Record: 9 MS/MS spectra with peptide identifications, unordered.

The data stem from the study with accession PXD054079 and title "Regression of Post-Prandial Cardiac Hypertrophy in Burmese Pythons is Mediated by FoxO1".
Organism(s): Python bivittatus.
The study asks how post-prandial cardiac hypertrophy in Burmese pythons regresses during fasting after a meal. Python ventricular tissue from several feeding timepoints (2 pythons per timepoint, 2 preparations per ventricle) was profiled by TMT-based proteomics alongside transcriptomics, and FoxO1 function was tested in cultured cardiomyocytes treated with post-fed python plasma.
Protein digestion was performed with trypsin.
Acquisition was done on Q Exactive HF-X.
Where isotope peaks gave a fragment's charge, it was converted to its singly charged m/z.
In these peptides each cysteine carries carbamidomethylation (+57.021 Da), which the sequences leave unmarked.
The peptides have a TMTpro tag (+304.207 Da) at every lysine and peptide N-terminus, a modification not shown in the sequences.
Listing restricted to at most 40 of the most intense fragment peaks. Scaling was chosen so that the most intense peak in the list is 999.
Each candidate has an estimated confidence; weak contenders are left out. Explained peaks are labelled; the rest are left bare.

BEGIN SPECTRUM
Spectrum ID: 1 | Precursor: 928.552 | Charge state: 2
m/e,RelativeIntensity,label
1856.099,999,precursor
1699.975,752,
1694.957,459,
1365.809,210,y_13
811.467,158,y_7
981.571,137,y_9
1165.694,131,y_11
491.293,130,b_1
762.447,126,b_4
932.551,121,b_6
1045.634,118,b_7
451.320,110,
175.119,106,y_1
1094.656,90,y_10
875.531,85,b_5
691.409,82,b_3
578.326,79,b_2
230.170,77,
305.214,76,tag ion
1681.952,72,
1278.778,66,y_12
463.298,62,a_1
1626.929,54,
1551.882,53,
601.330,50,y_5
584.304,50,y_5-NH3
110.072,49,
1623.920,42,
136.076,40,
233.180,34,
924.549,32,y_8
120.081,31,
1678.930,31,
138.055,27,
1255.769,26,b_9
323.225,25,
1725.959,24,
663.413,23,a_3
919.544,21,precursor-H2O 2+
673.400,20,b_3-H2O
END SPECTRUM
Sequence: WSLALGLPLPLSER
Reliability: 99%
Alternatives: n/a
Molecular formula: C81[13C]7H143N19[15N]2O22
Bond coverage: 9 of 13
Protein's organism: Python bivittatus
Measured neutral mass: 1855.089 Da
Order taken from the database: P8-L9, P10-E13

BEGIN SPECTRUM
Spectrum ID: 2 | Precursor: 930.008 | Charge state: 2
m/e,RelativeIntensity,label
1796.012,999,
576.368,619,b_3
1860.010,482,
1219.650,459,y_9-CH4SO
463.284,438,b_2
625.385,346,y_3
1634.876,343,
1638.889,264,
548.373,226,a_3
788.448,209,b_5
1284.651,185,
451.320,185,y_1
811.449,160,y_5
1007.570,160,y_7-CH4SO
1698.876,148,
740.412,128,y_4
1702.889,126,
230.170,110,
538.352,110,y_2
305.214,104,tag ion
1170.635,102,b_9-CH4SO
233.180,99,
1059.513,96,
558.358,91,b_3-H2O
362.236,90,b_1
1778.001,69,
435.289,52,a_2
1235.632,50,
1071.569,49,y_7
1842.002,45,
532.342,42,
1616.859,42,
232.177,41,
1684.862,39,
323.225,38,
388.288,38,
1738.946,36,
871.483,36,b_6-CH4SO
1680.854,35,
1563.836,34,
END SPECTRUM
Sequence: GTIPDM[Oxidation]IADSSK
Reliability: 99%
Alternatives: n/a
Molecular formula: C67[13C]14H137N15[15N]4O27S
Bond coverage: 9 of 11
Protein's organism: Python bivittatus
Measured neutral mass: 1858.001 Da
Order taken from the database: P4-D5, M6-I7

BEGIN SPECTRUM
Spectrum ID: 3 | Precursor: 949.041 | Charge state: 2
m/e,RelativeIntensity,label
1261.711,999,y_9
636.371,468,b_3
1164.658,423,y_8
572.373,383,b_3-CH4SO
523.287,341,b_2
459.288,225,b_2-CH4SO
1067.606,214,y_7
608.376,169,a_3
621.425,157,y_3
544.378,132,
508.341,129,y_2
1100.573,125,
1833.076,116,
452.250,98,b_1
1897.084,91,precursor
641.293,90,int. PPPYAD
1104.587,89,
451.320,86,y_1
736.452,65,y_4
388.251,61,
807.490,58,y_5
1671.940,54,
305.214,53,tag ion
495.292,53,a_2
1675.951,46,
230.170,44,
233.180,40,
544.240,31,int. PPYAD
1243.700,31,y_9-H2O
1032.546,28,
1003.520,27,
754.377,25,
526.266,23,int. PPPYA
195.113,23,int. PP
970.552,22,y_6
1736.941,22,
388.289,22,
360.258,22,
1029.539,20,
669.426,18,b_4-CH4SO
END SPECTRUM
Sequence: M[Oxidation]AIPPPYADLGK
Reliability: 99%
Alternatives: n/a
Molecular formula: C75[13C]14H143N15[15N]4O23S
Bond coverage: 11 of 11
Protein's organism: Python bivittatus
Measured neutral mass: 1896.067 Da
Order taken from the database: none

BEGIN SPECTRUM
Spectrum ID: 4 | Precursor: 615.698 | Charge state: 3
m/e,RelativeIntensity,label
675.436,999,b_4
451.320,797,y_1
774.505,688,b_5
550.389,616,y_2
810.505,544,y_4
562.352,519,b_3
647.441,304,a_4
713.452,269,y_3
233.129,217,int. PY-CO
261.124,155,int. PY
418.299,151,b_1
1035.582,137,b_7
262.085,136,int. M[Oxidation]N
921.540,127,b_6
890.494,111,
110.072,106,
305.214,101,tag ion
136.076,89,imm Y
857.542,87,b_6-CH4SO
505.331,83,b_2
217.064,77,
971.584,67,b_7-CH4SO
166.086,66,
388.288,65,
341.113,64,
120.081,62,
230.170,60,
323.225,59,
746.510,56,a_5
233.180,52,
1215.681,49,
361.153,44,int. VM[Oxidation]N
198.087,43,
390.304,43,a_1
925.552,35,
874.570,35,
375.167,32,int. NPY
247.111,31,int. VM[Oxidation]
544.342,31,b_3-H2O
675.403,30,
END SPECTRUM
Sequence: LSGIVM[Oxidation]NPYVK
Reliability: 99%
Alternatives: n/a
Molecular formula: C72[13C]14H143N15[15N]4O22S
Bond coverage: 10 of 10
Protein's organism: Python bivittatus
Measured neutral mass: 1844.072 Da
Order taken from the database: none

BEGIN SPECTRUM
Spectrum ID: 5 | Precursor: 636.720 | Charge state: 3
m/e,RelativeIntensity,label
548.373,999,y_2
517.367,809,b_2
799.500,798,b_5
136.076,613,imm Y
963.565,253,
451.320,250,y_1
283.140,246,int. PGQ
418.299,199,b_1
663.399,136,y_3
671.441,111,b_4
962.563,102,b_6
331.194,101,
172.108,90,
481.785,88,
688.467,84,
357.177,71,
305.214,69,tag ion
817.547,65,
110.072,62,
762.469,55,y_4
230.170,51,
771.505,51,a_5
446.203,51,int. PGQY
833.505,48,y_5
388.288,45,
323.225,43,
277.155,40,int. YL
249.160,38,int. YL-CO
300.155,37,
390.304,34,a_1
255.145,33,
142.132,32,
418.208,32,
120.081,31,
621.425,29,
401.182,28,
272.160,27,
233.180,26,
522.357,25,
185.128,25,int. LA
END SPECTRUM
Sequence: IVPGQYLAVDPK
Reliability: 99%
Alternatives: n/a
Molecular formula: C77[13C]14H148N16[15N]4O23
Bond coverage: 10 of 11
Protein's organism: Python bivittatus
Measured neutral mass: 1907.138 Da
Order taken from the database: P3-G4

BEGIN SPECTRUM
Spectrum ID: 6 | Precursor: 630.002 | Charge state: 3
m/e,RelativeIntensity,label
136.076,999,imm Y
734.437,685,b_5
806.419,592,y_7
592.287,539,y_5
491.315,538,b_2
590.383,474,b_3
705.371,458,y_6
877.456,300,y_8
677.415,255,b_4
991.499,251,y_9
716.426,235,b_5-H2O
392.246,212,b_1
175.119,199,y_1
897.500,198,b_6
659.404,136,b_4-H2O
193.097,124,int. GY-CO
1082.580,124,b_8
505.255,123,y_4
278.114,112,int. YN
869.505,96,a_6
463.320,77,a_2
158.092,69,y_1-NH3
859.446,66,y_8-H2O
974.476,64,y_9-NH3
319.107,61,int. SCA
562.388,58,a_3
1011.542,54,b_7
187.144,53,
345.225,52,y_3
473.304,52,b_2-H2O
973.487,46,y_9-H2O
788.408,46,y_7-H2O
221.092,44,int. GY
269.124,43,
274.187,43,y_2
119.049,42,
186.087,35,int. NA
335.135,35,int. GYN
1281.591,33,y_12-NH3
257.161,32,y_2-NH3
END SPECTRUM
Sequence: SVVSGYNATLSCAVR
Reliability: 99%
Alternatives: n/a
Molecular formula: C74[13C]7H135N21[15N]2O26S
Bond coverage: 14 of 14
Protein's organism: Python bivittatus
Measured neutral mass: 1886.984 Da
Order taken from the database: none

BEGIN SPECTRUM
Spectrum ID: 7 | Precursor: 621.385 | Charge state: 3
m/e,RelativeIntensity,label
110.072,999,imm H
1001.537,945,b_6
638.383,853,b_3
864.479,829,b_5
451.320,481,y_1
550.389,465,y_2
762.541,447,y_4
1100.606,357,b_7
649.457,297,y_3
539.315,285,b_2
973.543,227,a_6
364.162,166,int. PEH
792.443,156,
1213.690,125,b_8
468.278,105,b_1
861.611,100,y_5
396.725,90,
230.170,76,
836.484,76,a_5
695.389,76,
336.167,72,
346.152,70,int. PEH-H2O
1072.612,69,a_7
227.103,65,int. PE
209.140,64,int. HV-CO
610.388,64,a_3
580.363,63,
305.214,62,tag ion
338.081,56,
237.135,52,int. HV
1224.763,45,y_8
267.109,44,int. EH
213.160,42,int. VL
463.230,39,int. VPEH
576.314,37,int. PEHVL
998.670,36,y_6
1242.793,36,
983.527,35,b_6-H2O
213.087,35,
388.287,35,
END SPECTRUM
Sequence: YAVPEHVLVVK
Reliability: 99%
Alternatives: n/a
Molecular formula: C76[13C]14H146N16[15N]4O21
Bond coverage: 9 of 10
Protein's organism: Python bivittatus
Measured neutral mass: 1861.133 Da
Order taken from the database: P4-E5

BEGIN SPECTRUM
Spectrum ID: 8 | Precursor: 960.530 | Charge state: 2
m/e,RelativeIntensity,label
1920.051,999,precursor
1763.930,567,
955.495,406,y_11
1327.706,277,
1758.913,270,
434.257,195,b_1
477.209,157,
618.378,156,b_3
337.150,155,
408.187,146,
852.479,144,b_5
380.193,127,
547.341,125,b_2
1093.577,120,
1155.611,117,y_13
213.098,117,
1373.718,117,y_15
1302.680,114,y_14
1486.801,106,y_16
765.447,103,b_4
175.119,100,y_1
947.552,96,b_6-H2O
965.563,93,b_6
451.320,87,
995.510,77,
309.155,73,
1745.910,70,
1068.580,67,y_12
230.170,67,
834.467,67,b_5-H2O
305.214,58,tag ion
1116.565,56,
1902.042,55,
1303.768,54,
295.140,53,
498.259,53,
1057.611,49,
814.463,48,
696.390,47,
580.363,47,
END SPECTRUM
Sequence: ELAFSLPGGGASPSAVR
Reliability: 90%
Alternatives: n/a
Molecular formula: C79[13C]7H139N21[15N]2O26
Bond coverage: 7 of 16
Protein's organism: Python bivittatus
Measured neutral mass: 1919.045 Da
Order taken from the database: P7-V16

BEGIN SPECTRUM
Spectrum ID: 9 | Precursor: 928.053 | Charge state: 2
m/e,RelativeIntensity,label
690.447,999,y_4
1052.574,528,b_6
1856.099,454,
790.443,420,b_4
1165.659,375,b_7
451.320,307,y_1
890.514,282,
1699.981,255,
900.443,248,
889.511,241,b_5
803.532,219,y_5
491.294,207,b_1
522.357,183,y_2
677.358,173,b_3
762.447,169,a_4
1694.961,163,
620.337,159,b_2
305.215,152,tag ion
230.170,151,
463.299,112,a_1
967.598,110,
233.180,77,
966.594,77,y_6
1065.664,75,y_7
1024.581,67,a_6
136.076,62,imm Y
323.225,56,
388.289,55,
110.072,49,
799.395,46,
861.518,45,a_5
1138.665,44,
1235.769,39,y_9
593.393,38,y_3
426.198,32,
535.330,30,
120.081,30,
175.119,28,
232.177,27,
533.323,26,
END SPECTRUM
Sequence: WEGLVYLPAAK
Reliability: 99%
Alternatives: n/a
Molecular formula: C77[13C]14H141N15[15N]4O21
Bond coverage: 10 of 10
Protein's organism: Python bivittatus
Measured neutral mass: 1854.091 Da
Order taken from the database: none